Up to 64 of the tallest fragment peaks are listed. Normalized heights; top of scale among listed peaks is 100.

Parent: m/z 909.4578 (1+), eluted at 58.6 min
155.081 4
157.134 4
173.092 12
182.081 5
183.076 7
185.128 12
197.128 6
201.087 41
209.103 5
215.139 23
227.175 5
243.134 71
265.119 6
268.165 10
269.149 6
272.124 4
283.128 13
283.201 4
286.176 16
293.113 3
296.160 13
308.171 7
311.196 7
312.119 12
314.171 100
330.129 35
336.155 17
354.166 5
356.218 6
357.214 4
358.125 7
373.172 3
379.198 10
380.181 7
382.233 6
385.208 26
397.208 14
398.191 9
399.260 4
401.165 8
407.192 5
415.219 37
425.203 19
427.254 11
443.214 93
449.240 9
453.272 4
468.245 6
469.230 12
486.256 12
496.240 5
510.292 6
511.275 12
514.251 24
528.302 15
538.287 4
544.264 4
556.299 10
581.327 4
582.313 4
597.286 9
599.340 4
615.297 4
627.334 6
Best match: LEAEIATY
Conf.: confident, 99%
Modified residues: none | Chemical formula: C41H64N8O15 | Mass error: +1.6 ppm | Share of listed intensity explained: 69% | Taxon: Homo sapiens | Observed mass: 908.451 Da | Order taken from the database: L1-E2
Identified fragments: 155.081 internal AT-H2O; 157.134 internal IA-CO; 173.092 internal AT; 182.081 y1; 183.076 internal EA-H2O; 185.128 internal IA; 201.087 internal EA; 215.139 a2; 243.134 b2; 265.119 y2-H2O; 283.128 y2; 286.176 a3; 312.119 internal EAE-H2O; 314.171 b3; 330.129 internal EAE; 336.155 y3-H2O; 354.166 y3; 385.208 internal AEIA; 415.219 a4; 425.203 b4-H2O; 443.214 b4; 449.240 y4-H2O; 528.302 a5; 538.287 b5-H2O; 556.299 b5; 599.340 a6; 627.334 b6

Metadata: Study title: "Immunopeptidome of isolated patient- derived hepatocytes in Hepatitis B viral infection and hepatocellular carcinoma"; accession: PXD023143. This sample is of Homo sapiens origin. Sample details: extract: HLA-I bound peptides (immunoprecipitation). The experiment did not involve protease digestion of the sample. Instrument = Orbitrap Fusion Lumos; fragmentation = HCD.